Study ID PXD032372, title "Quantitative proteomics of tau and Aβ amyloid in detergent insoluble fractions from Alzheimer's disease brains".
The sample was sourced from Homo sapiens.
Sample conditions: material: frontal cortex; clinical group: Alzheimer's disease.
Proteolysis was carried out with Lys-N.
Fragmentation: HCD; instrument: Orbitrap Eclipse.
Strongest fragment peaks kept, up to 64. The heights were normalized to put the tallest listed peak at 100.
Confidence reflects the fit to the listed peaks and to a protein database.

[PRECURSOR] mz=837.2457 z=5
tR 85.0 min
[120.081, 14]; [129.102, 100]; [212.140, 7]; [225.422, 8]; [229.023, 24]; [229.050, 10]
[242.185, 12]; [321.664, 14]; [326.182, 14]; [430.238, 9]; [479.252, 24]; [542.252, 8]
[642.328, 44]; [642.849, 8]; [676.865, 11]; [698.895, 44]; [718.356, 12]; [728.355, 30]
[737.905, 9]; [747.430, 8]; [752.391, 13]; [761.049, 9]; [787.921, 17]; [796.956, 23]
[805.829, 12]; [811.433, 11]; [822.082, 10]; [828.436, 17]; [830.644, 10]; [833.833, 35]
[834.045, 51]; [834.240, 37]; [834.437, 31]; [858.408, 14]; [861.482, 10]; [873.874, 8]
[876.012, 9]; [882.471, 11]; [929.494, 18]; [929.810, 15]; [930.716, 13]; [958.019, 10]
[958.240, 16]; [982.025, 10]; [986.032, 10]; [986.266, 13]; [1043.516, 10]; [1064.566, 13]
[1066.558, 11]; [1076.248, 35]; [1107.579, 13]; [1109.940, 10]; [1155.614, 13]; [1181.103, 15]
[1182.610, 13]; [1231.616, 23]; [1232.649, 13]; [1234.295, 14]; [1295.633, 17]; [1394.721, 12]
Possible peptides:
* KLLEGEENRITIPVQTFSNLQIRETSLDTKSVSEGHL (90%)
Modifications: none
Chemical formula: C181H301N51O62
Intensity explained: 28%
Bonds covered: 11 of 36
Observed mass: 4181.192 Da
Ion assignments:
698.895 → b12^2
833.833 → precursor-NH3^5
728.355 → y7
479.252 → y9^2
796.956 → b14^2
1231.616 → y22^2
929.494 → y25^3
1295.633 → y23^2
1181.103 → y21^2
326.182 → y3
120.081 → immonium F
1107.579 → y20^2
242.185 → b2
747.430 → b13^2
542.252 → y5